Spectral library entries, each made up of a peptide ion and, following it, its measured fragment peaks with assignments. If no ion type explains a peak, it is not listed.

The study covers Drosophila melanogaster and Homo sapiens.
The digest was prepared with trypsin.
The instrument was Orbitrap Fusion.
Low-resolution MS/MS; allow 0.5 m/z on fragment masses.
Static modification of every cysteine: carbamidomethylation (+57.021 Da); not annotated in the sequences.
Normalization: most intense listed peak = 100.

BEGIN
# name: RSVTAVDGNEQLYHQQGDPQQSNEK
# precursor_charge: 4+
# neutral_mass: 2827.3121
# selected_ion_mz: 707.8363
129.05 (20) = a1 or y1-H2O
136.02 (13) = Imm-Y
147.01 (13) = y1
343.18 (12) = b3
365.23 (12) = b7++
415.79 (48) = y7++
444.11 (13) = b4
477.12 (16) = y4
515.24 (100) = b5 or b10++
605.18 (16) = y5
614.21 (37) = b6
698.35 (30) = y12++
729.25 (31) = b7
730.21 (16) = b7 iso1
779.90 (15) = y13++
786.20 (22) = b8 or b14++
830.24 (83) = y7
831.31 (29) = y7 iso1
836.44 (29) = y14++
900.39 (21) = b9 or y15++
964.99 (14) = y16++
1000.07 (18) = b18++
END
Chance of being right: 99%